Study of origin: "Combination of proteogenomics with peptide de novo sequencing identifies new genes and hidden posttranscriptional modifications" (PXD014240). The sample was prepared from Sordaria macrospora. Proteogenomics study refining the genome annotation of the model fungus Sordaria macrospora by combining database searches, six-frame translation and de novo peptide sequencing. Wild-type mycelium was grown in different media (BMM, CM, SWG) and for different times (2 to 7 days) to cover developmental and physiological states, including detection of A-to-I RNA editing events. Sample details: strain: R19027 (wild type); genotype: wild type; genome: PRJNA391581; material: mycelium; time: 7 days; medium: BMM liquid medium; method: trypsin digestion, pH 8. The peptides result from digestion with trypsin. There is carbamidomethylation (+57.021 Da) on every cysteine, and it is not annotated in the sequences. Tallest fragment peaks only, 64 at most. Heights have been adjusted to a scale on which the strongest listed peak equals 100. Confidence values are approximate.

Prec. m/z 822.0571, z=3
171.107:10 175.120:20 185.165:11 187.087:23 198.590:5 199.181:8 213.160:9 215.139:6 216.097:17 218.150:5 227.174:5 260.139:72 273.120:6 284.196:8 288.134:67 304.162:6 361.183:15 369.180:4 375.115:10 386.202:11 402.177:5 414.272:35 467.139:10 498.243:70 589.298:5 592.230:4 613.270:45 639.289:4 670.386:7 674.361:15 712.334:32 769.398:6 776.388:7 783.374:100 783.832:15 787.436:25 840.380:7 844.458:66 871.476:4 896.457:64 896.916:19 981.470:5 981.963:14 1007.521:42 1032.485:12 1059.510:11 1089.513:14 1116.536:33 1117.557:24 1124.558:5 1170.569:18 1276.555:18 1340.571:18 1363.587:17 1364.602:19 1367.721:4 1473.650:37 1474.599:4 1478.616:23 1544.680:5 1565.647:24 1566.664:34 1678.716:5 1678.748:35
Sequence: TWNTGLLLSDSCGYIAVDHGER, very strong
PTMs: only the fixed ones | Chemical formula: C106H162N30O36S | Intensity explained: 62% | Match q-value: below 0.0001 | Protein match: Fungal lipase-type domain-containing protein (SMACR_04578, A0A8S9A261) | Residues: 118-139 | Measured neutral mass: 2463.149 Da | Stretches of unproven order: T1-W2, G5-L7
Annotation:
* 783.374 = y7
* 260.139 = a2
* 498.243 = y4
* 288.134 = b2
* 896.457 = y8
* 613.270 = y5
* 1678.748 = y15
* 1566.664 = y14+i
* 1116.536 = y10
* 712.334 = y6
* 1565.647 = y14
* 1478.616 = y13
* 175.120 = y1
* 1364.602 = y12+i
* 1276.555 = y11
* 1170.569 = b11-H2O
* 216.097 = int NT
* 1363.587 = y12
* 361.183 = y3
* 1059.510 = y9
* 386.202 = int NTGL
* 284.196 = int GLL
* 199.181 = int LL-CO
* 304.162 = y2
* 273.120 = int NTG
* 769.398 = b7-NH3
* 227.174 = int LL
* 981.470 = y18^2
* 402.177 = b3